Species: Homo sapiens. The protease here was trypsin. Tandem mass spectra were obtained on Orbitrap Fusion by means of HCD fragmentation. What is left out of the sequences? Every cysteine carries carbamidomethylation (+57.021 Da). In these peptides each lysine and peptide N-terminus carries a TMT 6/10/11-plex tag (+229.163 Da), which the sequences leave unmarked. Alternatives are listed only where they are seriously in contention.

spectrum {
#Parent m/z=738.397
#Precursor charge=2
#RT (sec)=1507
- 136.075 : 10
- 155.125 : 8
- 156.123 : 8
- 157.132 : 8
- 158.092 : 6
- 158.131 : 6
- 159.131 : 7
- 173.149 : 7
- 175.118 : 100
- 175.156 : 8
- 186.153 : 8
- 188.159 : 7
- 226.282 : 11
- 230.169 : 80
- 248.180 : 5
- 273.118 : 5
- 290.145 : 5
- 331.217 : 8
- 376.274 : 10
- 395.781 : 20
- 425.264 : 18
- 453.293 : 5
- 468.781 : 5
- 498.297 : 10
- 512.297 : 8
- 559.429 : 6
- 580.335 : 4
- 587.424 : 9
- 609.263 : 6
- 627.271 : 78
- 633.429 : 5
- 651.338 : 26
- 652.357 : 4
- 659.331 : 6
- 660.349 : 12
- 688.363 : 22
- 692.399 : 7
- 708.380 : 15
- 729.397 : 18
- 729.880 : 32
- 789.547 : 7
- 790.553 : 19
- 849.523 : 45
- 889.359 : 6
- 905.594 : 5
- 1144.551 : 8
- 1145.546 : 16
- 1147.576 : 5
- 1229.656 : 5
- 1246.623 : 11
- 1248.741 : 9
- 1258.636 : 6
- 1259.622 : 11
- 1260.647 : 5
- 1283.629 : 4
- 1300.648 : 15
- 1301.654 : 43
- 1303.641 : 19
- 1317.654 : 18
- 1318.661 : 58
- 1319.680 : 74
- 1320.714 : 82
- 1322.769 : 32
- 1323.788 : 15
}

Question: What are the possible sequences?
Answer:
  KFDSSYDR 99%

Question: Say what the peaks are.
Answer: {"immonium Y": 136.075, "y1-NH3": 158.092, "y1": 175.118, "cleaved tag": 230.169, "y2-NH3": 273.118, "y2": 290.145, "b4++": 468.781, "b5++": 512.297, "a1": 559.429, "b1": 587.424, "y5-H2O": 609.263, "y5": 627.271, "b7++": 651.338, "parent-H2O++": 729.397, "parent-NH3++": 729.880, "b3": 849.523, "y7": 889.359, "b7": 1301.654}

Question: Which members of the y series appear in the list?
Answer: y1, y2, y5 and y7.